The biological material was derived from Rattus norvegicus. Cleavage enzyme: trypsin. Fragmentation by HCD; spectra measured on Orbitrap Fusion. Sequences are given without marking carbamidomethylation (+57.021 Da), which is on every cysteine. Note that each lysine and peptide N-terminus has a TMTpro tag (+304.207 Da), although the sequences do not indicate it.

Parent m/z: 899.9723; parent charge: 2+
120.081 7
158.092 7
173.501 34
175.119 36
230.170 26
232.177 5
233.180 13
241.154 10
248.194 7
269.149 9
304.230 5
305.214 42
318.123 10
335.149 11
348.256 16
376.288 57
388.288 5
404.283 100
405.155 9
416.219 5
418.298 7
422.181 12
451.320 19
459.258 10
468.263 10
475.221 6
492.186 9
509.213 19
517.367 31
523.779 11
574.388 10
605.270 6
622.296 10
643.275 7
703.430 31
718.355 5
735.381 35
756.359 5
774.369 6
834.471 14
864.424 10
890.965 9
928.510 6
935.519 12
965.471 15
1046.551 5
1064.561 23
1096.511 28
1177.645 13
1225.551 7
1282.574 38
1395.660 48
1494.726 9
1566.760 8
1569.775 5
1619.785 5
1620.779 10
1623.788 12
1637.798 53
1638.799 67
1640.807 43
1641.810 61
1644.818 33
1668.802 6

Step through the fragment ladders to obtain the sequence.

For the precursor at m/z 899.9723 in charge state 2+, the neutral mass is 1797.930 Da.

y fragments, read from the C-terminus, starting with one water and one proton (19.018):
y1 175.119: +156.101 = R
y2 335.149: +160.030 = C(+57.02)
y3 422.181: +87.032 = S
y4 509.213: +87.032 = S
y5 622.296: +113.083 = L/I
y6 735.381: +113.085 = L/I
y7 864.424: +129.043 = E
y8 965.471: +101.047 = T
y9 1096.511: +131.040 = M
y10 1225.551: +129.040 = E
y11 1282.574: +57.023 = G
y12 1395.660: +113.086 = L/I
The gap from the last y ion to the whole peptide (MH+) is 403.28, which corresponds to V with the terminal +304.21

b ladder, read from the N-terminal end, beginning with a proton (1.007):
b1 404.283: +403.276 = V with the terminal +304.21
b2 517.367: +113.084 = L/I
b3 574.388: +57.021 = G
b4 703.430: +129.042 = E
b5 834.471: +131.041 = M
b6 935.519: +101.048 = T
b7 1064.561: +129.042 = E
b8 1177.645: +113.084 = L/I

It matches VLGEMTELLSSCR, which is 1797.929 Da by calculation. The masses do not tell L from I, so that choice is not read from the ladders.

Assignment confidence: 99%
Fragment assignments:
mz,ion
175.12,y1
335.15,y2
422.18,y3
509.21,y4
622.30,y5
735.38,y6
864.42,y7
965.47,y8
1096.51,y9
1225.55,y10
1282.57,y11
1395.66,y12
404.28,b1
517.37,b2
574.39,b3
703.43,b4
834.47,b5
935.52,b6
1064.56,b7
1177.65,b8
158.09,y1-NH3
318.12,y2-NH3
405.16,y3-NH3
492.19,y4-NH3
605.27,y5-NH3
718.36,y6-NH3
1046.55,b7-H2O
376.29,a1
890.97,parent-H2O 2+
475.22,MTEL internal
305.21,cleaved tag